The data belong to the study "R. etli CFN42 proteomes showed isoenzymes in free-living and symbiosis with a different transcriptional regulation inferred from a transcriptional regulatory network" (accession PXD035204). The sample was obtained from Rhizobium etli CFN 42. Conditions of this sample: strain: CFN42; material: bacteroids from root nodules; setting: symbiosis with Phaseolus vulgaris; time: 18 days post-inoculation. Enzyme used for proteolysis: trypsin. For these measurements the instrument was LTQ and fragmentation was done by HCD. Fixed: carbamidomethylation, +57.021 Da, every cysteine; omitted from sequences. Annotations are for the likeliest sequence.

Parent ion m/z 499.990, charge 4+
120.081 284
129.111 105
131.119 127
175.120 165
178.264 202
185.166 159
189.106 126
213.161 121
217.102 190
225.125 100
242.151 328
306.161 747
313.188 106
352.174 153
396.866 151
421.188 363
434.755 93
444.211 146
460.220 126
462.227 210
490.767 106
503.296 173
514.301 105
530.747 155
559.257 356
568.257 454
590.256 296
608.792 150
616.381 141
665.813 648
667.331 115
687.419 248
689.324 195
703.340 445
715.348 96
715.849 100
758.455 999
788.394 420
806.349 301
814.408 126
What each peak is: 175.12 -> y1, 306.16 -> y2, 421.19 -> y3, 568.26 -> y4, 667.33 -> y5, 530.75 -> b8(2+), 559.26 -> b9(2+), 608.79 -> b10(2+), 665.81 -> b11(2+), 444.21 -> b11(3+), 715.35 -> b12(2+), 313.19 -> int(VNV), 120.08 -> F immonium, 715.85 -> b12(2+) iso1
Top candidate: EREEIHEHGVNVFDMR
Confidence in the match: confident
Modified residues: none | Chemical formula: C84H129N27O28S | Theoretical neutral mass: 1995.9221 Da | Measured neutral mass: 1995.931 Da | Order not shown by the fragments: E1-H8